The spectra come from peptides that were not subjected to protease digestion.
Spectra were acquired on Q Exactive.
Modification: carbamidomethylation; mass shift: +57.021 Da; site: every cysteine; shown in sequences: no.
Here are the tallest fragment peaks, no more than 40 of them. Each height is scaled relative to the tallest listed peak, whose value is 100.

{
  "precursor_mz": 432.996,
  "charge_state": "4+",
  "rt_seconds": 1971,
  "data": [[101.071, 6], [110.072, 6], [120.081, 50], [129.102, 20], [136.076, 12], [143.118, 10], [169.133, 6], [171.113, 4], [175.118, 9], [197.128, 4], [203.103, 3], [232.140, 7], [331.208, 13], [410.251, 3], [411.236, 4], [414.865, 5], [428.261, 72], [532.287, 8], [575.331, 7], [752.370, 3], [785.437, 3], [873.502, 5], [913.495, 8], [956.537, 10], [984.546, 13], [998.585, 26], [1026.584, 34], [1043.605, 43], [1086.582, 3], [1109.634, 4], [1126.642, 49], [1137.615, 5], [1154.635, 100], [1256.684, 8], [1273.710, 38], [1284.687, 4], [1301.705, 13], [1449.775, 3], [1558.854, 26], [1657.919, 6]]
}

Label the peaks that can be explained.
y1 +R = 175.12, y2 +G = 232.14, y3 +V = 331.21, y4 +P = 428.26, y5 +F = 575.33, y14 = 1558.85, y15 +V = 1657.92, b2 +AV = 171.11, b7 = 785.44, b9 +AG = 913.50, b10 +L = 1026.58, b11 +Q = 1154.64, b12 +F = 1301.71, y4-H2O = 410.25, y4-NH3 = 411.24, b11-NH3 = 1137.62, b12-NH3 = 1284.69, a2 = 143.12, a10 = 998.59, a11 = 1126.64, a12 = 1273.71, PV-CO internal = 169.13, PV internal = 197.13, immonium Q = 101.07, immonium F = 120.08

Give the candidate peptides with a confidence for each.
AVSRSQRAGLQFPVGR, 99%

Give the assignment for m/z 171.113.
The ion b2 accounts for m/z 171.113: the first 2 residues (AV), charge 1+.

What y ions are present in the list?
y1, y2, y3, y4, y5, y14 and y15.